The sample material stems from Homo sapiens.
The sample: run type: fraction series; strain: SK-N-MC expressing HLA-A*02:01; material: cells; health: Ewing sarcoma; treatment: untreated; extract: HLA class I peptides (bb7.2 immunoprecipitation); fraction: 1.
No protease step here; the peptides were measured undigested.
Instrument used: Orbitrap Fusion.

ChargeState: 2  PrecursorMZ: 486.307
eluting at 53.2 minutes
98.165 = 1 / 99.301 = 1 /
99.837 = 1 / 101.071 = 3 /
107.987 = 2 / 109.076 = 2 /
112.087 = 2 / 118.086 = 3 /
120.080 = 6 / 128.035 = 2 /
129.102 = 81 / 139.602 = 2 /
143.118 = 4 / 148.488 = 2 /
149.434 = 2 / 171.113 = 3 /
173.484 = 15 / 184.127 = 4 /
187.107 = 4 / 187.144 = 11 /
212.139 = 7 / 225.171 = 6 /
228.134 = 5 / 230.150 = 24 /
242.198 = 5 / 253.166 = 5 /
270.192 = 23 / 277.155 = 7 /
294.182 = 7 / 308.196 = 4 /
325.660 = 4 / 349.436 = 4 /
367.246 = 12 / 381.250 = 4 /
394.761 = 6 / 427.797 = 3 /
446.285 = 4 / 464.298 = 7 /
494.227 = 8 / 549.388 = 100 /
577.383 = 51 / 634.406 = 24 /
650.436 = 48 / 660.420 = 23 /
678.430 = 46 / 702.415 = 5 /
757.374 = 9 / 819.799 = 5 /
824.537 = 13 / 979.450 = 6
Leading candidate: RLPPITKF
Estimated confidence: 0.99
Formula: C47H78N12O10
Matched intensity: 58%
Protein: WD repeat-containing protein 36 (WDR36, Q8NI36)
Protein positions: 384-391
Organism: Homo sapiens
Residues whose order the peaks leave open: R1-L2, K7-F8
What each peak is: 112.087 (immonium R-NH3) | 120.080 (immonium F) | 242.198 (a2) | 253.166 (b2-NH3) | 270.192 (b2) | 277.155 (y2-NH3) | 294.182 (y2) | 308.196 (internal-LPP) | 367.246 (b3) | 394.761 (b7-H2O(2+)) | 446.285 (b4-H2O) | 464.298 (b4) | 549.388 (a5) | 577.383 (b5) | 650.436 (a6) | 660.420 (b6-H2O) | 678.430 (b6) | 702.415 (y6)